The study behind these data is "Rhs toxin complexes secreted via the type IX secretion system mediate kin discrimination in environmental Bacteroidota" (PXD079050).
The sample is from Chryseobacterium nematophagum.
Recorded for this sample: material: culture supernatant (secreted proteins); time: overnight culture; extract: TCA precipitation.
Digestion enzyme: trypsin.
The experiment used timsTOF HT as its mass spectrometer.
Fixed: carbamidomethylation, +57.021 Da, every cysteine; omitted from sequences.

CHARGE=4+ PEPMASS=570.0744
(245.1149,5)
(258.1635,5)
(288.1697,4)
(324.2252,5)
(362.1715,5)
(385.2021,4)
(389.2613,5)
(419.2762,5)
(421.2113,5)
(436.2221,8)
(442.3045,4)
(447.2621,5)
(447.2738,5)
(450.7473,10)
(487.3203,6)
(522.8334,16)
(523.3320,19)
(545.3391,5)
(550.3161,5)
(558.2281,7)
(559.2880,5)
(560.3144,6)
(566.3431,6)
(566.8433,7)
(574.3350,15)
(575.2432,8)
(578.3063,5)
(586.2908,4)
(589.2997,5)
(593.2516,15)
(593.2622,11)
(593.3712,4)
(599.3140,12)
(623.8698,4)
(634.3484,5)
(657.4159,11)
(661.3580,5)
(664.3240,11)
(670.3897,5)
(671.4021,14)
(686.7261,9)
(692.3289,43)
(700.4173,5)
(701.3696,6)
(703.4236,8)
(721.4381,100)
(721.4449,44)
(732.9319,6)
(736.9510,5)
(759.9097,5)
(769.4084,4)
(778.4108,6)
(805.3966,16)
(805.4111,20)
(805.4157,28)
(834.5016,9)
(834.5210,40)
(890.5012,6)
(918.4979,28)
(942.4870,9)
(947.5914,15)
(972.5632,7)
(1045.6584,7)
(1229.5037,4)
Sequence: DKGYEVLLLDSPIIPHVIQK (confidence 0.99)
PTMs: none | Formula: C106H173N25O30 | Share of listed intensity explained: 52% | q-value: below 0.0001 | From protein: Chaperone protein HtpG (htpG, A0A3M7TIL3) | Measured neutral mass: 2276.268 Da
Annotated peaks:
| m/z | ion |
|---|---|
| 487.3203 | y4 |
| 721.4381 | y6 |
| 834.5210 | y7 |
| 947.5914 | y8 |
| 522.8334 | y9(2+) |
| 566.3431 | y10(2+) |
| 623.8698 | y11(2+) |
| 736.9510 | y13(2+) |
| 593.2516 | b5 |
| 692.3289 | b6 |
| 805.4111 | b7 |
| 918.4979 | b8 |
| 671.4021 | y12-H2O(2+) |
| 834.5016 | y15-NH3(2+) |
| 575.2432 | b5-H2O |
| 450.7473 | b8-H2O(2+) |
| 890.5012 | a8 |
| 447.2738 | int(IPHV) |
| 523.3320 | y9(2+)+i |
| 566.8433 | y10(2+)+i |